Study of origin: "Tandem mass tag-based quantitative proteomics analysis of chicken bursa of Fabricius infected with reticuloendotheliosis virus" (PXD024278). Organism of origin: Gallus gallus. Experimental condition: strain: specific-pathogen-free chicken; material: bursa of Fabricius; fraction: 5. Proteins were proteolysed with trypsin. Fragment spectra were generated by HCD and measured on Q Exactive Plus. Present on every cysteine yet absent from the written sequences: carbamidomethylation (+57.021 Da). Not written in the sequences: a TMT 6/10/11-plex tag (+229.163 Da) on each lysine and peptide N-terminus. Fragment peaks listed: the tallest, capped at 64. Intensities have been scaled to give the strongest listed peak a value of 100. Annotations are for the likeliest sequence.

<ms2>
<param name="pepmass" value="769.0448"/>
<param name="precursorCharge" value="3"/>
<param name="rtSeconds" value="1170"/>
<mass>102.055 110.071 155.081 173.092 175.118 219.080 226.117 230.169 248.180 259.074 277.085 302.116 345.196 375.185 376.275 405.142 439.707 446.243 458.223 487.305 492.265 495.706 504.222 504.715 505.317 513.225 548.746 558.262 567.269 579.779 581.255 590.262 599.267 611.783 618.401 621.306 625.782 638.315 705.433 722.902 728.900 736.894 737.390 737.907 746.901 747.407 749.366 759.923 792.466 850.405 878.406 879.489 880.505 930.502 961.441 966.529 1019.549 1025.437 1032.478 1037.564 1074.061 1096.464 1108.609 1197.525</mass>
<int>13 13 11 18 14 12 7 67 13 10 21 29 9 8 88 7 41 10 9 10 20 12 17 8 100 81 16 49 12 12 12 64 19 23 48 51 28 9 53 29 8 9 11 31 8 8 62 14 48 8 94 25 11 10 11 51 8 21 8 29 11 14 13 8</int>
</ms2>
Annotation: 102.055 [immonium E]; 155.081 [int. AT-H2O]; 173.092 [int. AT]; 219.080 [int. M[Oxidation]A]; 230.169 [whole tag]; 259.074 [int. EM[Oxidation]-H2O]; 277.085 [int. EM[Oxidation]]; 345.196 [b(1)]; 375.185 [int. SSSL]; 376.275 [y(1)]; 405.142 [int. QEM[Oxidation]]; 487.305 [y(2)-H2O]; 492.265 [b(2)]; 505.317 [y(2)]; 618.401 [y(3)]; 621.306 [b(3)]; 705.433 [y(4)]; 749.366 [b(4)]; 792.466 [y(5)]; 878.406 [b(5)]; 879.489 [y(6)]; 961.441 [b(6)-CH4SO]; 966.529 [y(7)]; 1019.549 [y(8)-H2O]; 1025.437 [b(6)]; 1032.478 [b(7)-CH4SO]; 1037.564 [y(8)]; 1108.609 [y(9)]; 1197.525 [b(8)]
Best candidate: DFEQEM[Oxidation]ATAASSSSLEK (0.99)
Formula: C91[13C]8H159N21[15N]2O37S
Precursor error: -3.1 ppm
Intensity explained: 58%
Observed mass: 2304.113 Da
Cleavage: one end was not made by the enzyme
Order not shown by the fragments: A7-T8